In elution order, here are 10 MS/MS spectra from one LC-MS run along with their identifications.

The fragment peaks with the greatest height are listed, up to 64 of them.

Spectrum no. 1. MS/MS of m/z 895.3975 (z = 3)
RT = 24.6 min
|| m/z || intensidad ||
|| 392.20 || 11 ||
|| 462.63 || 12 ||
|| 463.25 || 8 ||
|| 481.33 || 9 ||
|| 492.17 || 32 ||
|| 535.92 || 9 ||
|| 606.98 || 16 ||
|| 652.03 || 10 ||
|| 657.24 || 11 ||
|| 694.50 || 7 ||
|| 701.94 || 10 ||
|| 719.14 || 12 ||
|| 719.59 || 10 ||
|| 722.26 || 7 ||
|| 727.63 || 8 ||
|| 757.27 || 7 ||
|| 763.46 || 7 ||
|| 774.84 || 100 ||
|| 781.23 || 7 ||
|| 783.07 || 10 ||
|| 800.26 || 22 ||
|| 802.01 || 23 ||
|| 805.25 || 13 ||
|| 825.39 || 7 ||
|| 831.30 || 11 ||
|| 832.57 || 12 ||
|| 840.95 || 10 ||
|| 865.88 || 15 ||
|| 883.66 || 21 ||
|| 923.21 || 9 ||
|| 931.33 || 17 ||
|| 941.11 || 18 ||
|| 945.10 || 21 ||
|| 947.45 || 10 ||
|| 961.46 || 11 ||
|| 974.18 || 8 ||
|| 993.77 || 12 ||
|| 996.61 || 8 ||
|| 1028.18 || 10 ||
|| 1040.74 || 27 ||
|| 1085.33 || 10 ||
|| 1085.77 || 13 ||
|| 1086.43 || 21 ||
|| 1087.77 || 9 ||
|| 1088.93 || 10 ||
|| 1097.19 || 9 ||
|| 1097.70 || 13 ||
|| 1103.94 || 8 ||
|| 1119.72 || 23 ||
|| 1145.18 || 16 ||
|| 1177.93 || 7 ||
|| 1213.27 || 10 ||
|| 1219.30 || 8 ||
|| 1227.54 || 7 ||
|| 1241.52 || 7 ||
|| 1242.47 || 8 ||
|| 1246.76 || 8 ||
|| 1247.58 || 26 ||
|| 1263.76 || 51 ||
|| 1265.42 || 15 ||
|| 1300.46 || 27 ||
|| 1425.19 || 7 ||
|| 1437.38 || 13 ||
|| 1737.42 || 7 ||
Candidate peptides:
1) (tmtpro)-SAPASSAAGDQHSQGSC(cam)SSDSTER (firm)
Interpreted peaks: y4+ = 492.17, y7+ = 781.23, y8+ = 941.11, y9+ = 1028.18, y10+ = 1085.33, y11+ = 1213.27, y12+ = 1300.46, y13+ = 1437.38, y13++ = 719.14, y14++ = 783.07, y15++ = 840.95, y16+ = 1737.42, b1+ = 392.20, b2+ = 463.25, b6+ = 805.25, b8+ = 947.45, b11+ = 1247.58, b14++ = 800.26, b20++ = 1097.19, y7-H2O+ = 763.46, y8-H2O+ = 923.21, y18-H2O++ = 931.33, y5+ or y11++ = 606.98

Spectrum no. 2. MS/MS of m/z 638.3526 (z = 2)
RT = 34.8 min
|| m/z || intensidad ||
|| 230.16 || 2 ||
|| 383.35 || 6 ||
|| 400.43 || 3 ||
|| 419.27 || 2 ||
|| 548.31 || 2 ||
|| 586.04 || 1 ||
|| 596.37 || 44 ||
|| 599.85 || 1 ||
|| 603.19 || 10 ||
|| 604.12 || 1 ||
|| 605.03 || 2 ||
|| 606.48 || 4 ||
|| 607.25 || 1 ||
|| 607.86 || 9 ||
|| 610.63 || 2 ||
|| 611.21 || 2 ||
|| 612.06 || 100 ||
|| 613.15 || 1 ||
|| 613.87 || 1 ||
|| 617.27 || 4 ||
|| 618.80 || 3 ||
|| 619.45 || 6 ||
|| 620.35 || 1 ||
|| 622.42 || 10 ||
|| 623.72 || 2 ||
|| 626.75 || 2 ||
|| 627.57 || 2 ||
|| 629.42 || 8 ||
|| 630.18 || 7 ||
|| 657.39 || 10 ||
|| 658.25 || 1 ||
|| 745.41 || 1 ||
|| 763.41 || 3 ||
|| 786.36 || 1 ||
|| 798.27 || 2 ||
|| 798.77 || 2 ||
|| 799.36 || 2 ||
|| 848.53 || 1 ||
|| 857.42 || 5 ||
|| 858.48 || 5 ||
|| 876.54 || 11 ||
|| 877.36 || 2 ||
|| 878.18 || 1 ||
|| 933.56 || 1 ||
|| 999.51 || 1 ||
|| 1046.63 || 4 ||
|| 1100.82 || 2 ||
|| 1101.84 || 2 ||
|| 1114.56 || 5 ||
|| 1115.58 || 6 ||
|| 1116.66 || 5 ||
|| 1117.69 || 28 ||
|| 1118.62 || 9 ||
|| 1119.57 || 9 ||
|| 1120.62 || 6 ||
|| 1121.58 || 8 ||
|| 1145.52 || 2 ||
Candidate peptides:
1) (tmtpro)-NAEGSLPQR (good)
Interpreted peaks: y3+ = 400.43, y6+ = 657.39, y8+ = 857.42, b1+ = 419.27, b3+ = 619.45, b5+ = 763.41, b6+ = 876.54, y3-NH3+ = 383.35, b6-H2O+ = 858.48, p-H2O++ = 629.42, b3+ iso1 = 620.35, y6+ iso1 = 658.25, b6+ iso1 = 877.36

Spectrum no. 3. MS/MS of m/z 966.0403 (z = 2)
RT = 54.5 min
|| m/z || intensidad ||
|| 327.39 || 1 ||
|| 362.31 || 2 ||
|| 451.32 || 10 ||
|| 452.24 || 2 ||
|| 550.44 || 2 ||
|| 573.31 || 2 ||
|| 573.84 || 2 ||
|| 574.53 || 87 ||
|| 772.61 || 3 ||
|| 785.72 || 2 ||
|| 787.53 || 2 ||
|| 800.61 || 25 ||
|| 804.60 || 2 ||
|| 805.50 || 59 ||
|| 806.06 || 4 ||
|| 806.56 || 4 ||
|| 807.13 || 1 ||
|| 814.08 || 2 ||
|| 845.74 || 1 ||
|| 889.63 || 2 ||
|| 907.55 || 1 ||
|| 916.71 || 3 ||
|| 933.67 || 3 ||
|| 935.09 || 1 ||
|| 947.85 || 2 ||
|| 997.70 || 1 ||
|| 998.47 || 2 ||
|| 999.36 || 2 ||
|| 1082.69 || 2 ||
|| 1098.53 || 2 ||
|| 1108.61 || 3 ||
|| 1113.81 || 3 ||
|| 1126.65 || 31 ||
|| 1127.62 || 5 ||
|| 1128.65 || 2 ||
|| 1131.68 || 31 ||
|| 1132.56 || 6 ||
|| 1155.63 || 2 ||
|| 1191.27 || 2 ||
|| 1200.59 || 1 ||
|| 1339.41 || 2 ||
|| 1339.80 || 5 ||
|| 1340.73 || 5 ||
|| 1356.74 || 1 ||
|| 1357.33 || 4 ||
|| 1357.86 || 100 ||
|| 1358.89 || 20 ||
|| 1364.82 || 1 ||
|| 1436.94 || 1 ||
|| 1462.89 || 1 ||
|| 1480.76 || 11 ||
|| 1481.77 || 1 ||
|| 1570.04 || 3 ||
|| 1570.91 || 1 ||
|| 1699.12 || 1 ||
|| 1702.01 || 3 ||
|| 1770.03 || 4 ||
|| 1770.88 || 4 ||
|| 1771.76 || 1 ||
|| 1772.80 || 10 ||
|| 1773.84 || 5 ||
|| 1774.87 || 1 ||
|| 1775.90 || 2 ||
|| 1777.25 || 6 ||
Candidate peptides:
1) (tmtpro)-GPDPEPTQPGTVK(tmtpro) (firm)
Interpreted peaks: y1+ = 451.32, y2+ = 550.44, y5+ = 805.50, y6+ = 933.67, y8+ = 1131.68, y10+ = 1357.86, y12+ = 1570.04, b1+ = 362.31, b3+ = 574.53, b5+ = 800.61, b7+ = 998.47, b8+ = 1126.65, b12+ = 1480.76, y6-NH3+ = 916.71, y8-H2O+ = 1113.81, y10-H2O+ = 1339.80, b8-H2O+ = 1108.61, a5+ = 772.61, a8+ = 1098.53, y1+ iso1 = 452.24, b7+ iso1 = 999.36, b8+ iso1 = 1127.62, y8+ iso1 = 1132.56, y10+ iso1 = 1358.89, b12+ iso1 = 1481.77, y12+ iso1 = 1570.91

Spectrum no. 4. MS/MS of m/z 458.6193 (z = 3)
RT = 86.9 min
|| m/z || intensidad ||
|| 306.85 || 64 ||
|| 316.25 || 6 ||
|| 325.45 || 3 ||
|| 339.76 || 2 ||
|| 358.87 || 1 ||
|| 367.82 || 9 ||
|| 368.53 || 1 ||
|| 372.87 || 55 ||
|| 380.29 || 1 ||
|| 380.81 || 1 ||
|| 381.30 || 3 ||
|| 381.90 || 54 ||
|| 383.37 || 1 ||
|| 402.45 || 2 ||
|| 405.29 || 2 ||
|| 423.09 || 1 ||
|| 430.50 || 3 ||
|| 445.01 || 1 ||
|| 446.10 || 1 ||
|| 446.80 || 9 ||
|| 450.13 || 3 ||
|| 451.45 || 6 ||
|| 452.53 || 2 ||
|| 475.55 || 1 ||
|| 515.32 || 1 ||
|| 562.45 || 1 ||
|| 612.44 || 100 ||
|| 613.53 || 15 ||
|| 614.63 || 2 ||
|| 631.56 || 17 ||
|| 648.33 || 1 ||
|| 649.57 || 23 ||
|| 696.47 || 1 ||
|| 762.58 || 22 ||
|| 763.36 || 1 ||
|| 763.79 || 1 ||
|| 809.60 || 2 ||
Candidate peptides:
1) (tmtpro)-GISSIPINLR (firm)
Interpreted peaks: y3+ = 402.45, y5+ = 612.44, y5++ = 306.85, b4+ = 649.57, b4++ = 325.45, b5+ = 762.58, b5++ = 381.90, b6++ = 430.50, b4-H2O+ = 631.56, b5-H2O++ = 372.87, y5+ iso1 = 613.53

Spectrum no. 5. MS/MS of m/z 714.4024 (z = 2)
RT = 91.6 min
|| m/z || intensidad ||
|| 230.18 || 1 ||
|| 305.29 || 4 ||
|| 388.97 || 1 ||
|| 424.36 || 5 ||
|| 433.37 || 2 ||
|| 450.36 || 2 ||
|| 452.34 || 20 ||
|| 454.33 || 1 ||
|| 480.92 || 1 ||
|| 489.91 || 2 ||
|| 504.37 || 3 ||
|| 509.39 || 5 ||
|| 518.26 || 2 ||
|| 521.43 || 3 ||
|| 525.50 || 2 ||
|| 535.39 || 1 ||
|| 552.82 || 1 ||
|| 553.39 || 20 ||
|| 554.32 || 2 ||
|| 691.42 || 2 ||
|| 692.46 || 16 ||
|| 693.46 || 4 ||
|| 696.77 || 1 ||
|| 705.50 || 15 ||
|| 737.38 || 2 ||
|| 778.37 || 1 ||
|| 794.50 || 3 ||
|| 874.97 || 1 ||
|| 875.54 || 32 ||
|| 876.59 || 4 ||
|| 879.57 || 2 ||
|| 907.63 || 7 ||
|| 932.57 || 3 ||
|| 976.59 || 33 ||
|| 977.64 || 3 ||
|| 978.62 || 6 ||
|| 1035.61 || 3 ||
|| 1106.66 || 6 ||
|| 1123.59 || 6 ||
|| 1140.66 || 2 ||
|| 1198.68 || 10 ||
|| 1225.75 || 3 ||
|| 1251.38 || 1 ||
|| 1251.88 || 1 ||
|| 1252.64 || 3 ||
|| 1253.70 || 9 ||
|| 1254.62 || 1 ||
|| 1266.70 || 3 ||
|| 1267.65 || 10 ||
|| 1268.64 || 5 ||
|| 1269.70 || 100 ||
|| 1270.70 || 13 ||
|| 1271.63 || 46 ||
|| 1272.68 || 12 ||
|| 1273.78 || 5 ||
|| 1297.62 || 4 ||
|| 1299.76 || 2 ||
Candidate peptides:
1) (tmtpro)-QVFGAFGEIR (good)
Interpreted peaks: y6+ = 692.46, b8+ = 1140.66, b9+ = 1253.70, y9-NH3+ = 978.62, b8-NH3+ = 1123.59, a2+ = 504.37, a9+ = 1225.75, p-H2O++ = 705.50, y6+ iso1 = 693.46, b9+ iso1 = 1254.62

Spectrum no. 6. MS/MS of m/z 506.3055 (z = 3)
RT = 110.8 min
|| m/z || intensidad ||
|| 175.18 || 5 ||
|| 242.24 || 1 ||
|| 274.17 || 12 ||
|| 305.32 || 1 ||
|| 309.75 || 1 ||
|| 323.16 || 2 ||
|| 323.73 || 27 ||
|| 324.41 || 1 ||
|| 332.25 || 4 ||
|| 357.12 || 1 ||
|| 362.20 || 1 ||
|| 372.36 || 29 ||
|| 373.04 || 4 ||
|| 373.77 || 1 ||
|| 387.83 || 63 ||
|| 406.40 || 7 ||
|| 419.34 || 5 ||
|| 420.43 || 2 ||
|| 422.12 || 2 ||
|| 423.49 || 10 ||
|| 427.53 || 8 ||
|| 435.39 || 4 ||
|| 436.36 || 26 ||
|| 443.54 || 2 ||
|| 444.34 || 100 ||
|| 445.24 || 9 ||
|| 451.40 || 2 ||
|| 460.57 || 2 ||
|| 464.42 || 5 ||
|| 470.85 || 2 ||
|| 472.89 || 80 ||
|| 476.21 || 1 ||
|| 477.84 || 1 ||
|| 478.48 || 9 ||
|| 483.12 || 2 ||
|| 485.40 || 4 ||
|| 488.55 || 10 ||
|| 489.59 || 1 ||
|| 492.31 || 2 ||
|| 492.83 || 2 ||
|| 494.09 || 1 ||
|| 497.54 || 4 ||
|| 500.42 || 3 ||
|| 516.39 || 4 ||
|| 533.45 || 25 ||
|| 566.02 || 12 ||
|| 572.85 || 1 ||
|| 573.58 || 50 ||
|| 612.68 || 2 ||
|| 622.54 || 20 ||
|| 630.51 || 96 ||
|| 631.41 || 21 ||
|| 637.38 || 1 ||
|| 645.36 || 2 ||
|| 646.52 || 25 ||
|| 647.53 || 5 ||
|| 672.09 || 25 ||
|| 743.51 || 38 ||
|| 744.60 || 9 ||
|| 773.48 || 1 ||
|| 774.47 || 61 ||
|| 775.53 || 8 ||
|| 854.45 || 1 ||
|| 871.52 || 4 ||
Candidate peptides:
1) (tmtpro)-DLLQLGGELVR (firm)
Interpreted peaks: y1+ = 175.18, y2+ = 274.17, y4+ = 516.39, y5+ = 573.58, y6+ = 630.51, y7+ = 743.51, y7++ = 372.36, y8+ = 871.52, y8++ = 436.36, b2+ = 533.45, b3+ = 646.52, b4+ = 774.47, b5++ = 444.34, b6++ = 472.89, b8++ = 566.02, b9++ = 622.54, b10++ = 672.09, y8-H2O++ = 427.53, b5-H2O++ = 435.39, p-H2O+++ = 500.42, y6+ iso1 = 631.41, b3+ iso1 = 647.53, y7+ iso1 = 744.60, b4+ iso1 = 775.53

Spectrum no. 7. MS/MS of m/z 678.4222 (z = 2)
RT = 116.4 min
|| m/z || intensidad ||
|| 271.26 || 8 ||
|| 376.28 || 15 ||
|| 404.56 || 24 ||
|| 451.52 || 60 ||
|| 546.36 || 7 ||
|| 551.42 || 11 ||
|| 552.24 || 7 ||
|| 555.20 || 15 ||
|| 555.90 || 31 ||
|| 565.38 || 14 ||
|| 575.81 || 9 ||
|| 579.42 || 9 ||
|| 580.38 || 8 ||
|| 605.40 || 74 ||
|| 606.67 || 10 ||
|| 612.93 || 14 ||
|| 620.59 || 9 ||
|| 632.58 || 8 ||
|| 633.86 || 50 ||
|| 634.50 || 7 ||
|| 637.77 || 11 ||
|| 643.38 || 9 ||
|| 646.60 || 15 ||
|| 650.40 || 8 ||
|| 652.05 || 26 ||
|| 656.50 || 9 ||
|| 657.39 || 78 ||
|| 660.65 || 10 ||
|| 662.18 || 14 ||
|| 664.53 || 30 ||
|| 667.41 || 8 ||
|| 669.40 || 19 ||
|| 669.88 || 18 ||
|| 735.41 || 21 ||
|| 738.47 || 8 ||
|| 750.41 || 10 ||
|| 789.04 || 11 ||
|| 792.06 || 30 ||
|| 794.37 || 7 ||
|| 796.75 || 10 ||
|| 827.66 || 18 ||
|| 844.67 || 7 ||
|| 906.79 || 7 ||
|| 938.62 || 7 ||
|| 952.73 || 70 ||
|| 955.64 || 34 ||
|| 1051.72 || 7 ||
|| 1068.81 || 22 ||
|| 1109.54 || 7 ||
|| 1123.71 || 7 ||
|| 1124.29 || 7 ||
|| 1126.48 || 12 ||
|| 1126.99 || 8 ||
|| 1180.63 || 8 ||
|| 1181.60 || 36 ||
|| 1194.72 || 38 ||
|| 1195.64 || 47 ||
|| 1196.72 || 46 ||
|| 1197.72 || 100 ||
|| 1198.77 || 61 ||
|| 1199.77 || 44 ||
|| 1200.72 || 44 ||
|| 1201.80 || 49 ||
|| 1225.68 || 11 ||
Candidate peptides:
1) (tmtpro)-VFLYQILR (firm)
Interpreted peaks: y7+ = 952.73, b1+ = 404.56, b2+ = 551.42, b3+ = 664.53, b4+ = 827.66, b5+ = 955.64, b6+ = 1068.81, y2-NH3+ = 271.26, b3-H2O+ = 646.60, b5-NH3+ = 938.62, b6-NH3+ = 1051.72, p-H2O++ = 669.40

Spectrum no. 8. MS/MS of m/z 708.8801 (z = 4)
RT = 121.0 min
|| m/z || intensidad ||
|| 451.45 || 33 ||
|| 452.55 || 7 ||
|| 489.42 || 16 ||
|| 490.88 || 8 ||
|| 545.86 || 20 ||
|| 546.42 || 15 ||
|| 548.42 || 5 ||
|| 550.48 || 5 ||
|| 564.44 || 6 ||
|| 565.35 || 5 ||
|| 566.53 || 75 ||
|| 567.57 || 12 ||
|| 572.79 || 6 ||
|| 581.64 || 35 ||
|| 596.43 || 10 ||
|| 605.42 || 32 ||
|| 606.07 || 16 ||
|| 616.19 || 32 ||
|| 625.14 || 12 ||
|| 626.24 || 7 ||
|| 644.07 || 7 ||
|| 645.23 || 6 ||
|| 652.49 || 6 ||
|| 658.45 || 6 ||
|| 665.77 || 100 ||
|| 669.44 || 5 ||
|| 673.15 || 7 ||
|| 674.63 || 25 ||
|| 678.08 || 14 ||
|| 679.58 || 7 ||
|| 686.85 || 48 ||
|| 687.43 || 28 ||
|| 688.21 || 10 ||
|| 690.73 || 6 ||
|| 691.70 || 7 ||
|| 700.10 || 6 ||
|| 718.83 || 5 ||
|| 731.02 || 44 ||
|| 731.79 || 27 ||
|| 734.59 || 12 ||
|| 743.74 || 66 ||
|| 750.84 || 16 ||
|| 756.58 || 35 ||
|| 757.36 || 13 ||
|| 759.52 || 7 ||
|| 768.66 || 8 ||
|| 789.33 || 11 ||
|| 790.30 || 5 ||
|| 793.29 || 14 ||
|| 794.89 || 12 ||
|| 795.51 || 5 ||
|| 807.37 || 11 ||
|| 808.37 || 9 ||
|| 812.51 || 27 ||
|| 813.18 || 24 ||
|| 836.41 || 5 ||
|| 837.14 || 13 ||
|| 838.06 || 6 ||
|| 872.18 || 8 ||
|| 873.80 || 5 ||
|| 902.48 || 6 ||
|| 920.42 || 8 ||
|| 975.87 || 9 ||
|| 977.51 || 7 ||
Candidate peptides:
1) (tmtpro)-SINSVDGLASVLYPGC(cam)DTLDK(tmtpro) (firm)
Interpreted peaks: y1+ = 451.45, y2+ = 566.53, y8++ = 605.42, y9++ = 686.85, y10++ = 743.74, y11++ = 793.29, y12++ = 836.41, y13++ = 872.18, b6+ = 920.42, b7+ = 977.51, b10++ = 625.14, b11++ = 674.63, b12++ = 731.02, b13++ = 812.51, b6-H2O+ = 902.48, y1+ iso1 = 452.55, y2+ iso1 = 567.57

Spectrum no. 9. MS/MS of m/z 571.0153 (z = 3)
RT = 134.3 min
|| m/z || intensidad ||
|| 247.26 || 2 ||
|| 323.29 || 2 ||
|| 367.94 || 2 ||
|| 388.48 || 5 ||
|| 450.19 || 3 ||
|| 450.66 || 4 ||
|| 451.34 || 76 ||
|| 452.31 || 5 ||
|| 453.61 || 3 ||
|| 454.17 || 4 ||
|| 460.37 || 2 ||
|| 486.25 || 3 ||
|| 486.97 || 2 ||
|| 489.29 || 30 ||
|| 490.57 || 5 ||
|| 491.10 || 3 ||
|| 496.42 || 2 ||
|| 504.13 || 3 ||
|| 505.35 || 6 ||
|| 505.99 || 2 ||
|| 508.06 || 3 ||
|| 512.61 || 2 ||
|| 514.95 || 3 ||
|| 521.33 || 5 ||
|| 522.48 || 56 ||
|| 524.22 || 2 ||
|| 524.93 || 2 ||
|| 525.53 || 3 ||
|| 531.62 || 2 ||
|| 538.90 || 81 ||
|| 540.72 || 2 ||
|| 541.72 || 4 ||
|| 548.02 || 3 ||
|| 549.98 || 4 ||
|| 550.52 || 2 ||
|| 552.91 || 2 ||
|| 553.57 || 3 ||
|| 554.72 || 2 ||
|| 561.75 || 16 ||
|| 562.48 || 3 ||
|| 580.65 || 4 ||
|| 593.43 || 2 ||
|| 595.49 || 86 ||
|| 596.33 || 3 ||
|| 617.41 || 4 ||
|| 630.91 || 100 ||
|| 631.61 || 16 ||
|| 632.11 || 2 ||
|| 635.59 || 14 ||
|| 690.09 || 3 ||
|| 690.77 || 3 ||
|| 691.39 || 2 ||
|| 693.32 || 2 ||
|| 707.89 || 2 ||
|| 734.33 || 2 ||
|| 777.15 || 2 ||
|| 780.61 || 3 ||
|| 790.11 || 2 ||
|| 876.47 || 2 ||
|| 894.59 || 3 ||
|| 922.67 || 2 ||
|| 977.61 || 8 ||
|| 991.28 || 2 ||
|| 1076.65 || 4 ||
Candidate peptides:
1) (tmtpro)-MEDILAVLAK(tmtpro) (good)
Interpreted peaks: y1+ = 451.34, y2+ = 522.48, y3+ = 635.59, b6+ = 977.61, b6++ = 489.29, b7+ = 1076.65, b7++ = 538.90, b8++ = 595.49, b9++ = 630.91, y2-NH3+ = 505.35, y1+ iso1 = 452.31

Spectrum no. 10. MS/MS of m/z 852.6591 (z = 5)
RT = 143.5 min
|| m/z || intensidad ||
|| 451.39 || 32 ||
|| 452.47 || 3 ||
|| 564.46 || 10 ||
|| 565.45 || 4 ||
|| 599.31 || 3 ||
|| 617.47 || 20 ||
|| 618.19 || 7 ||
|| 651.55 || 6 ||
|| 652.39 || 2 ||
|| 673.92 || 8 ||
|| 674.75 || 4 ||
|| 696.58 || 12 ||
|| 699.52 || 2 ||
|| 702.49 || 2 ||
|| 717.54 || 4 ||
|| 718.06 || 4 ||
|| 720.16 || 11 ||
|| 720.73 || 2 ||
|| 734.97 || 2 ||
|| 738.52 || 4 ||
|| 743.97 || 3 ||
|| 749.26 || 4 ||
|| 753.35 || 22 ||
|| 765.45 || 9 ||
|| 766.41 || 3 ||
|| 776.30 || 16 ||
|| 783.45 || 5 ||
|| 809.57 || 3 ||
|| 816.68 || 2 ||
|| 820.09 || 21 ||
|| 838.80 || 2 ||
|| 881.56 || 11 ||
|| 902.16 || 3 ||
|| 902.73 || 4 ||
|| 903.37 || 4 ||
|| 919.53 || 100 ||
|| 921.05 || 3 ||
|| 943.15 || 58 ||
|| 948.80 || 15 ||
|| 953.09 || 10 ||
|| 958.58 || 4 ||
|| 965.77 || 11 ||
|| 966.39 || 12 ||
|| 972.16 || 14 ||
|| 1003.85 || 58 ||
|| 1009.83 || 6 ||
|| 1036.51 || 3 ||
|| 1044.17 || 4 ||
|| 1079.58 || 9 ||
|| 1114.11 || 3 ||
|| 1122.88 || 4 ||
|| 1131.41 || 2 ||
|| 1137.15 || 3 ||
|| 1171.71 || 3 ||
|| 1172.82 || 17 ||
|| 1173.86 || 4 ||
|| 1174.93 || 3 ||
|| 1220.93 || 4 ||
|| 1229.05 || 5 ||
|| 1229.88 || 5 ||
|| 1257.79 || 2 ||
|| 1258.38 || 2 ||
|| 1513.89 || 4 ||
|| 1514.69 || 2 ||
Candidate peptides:
1) (tmtpro)-MIEEDTEEEEDK(tmtpro)ASVLGQLASLPGLDLSSLK(tmtpro) (firm)
Interpreted peaks: y1+ = 451.39, y2+ = 564.46, y3+ = 651.55, y4+ = 738.52, y6+ = 966.39, y9++ = 617.47, y10++ = 673.92, y11++ = 717.54, y12++ = 753.35, y13++ = 809.57, y16++ = 958.58, b12++ = 1044.17, b15++ = 1172.82, b17++ = 1257.79, b22++ = 1513.89, y7+ or b13++ = 1079.58, y1+ iso1 = 452.47, y2+ iso1 = 565.45, y3+ iso1 = 652.39

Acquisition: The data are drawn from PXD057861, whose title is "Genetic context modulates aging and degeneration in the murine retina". Biological source: Mus musculus. Conditions of this sample: material: retina; mixed conditions: nine mouse strains at 4, 12 and 18 months, both sexes, plus pooled carrier channel. Protease for the digest: trypsin. Fragmentation: CID; instrument: Orbitrap Eclipse. Fragment tolerance: 0.5 m/z.